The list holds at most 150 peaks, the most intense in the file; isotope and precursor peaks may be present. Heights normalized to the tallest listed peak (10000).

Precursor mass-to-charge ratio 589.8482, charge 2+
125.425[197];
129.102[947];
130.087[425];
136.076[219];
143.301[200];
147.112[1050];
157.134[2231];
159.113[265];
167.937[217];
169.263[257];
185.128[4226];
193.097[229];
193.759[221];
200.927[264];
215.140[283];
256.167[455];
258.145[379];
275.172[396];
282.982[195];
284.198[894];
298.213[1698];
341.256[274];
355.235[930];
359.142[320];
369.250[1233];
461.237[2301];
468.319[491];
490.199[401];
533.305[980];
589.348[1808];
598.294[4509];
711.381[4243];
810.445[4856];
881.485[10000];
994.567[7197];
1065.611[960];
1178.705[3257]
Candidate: LAIAVIHGEQK (prob. 99%)
Modified residues: none
Precursor error: -0.1 ppm
Share of listed intensity explained: 86%
Residues whose order the peaks leave open: G8-E9
Fragment ions:
y1-H2O+ 129.102
y1-NH3+ 130.087
y1+ 147.112
a2+ 157.134
b2+ 185.128
internal AIA 256.167
y2-NH3+ 258.145
y2+ 275.172
internal IAV 284.198
b3+ 298.213
a4+ 341.256
internal AIAV 355.235
b4+ 369.250
y4+ 461.237
b5+ 468.319
y10++ 533.305
y5+ 598.294
y6+ 711.381
y7+ 810.445
y8+ 881.485
y9+ 994.567
y10+ 1065.611

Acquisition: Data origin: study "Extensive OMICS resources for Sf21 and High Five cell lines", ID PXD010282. Species listed for the study: Spodoptera frugiperda and Trichoplusia ni. Sample details: strain: High Five; material: cells; extract: tryptic peptides, high pH reversed-phase prefractionated; method: MaxQuant Andromeda peak list, HCD FTMS. The enzyme used for digestion was trypsin. The software merged each recognised isotope cluster into one peak at charge 1.